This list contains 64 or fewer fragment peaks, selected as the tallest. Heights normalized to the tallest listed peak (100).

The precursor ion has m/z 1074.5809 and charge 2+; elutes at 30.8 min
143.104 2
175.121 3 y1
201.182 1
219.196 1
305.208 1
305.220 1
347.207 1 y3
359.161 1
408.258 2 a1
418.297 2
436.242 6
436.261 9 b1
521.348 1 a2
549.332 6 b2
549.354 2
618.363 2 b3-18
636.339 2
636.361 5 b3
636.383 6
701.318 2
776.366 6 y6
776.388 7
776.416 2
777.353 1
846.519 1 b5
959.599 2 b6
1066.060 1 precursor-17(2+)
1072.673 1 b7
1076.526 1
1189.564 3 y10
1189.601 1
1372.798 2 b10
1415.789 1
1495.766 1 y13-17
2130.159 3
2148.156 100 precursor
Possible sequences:
  (+304.21)-MLSPLILGQDHYETAR [99%]
Elemental formula: C88[13C]7H154N25[15N]O28S
Calculated mass: 2147.1352 Da
Precursor mass error: +5.6 ppm
Matched intensity: 77%
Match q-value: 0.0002
Precursor neutral mass: 2147.147 Da
Residues whose order the peaks leave open: P4-L5, G8-D10, H11-E13, T14-A15

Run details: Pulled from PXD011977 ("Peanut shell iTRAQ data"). In terms of species, the sample is from Arachis hypogaea. Conditions of this sample: run type: fraction series; material: shell; extract: high-pH reversed-phase peptide fraction; itraq channels: mixed treatment conditions. Proteolytic enzyme: trypsin. The mass spectrometer used for acquisition was TripleTOF 5600.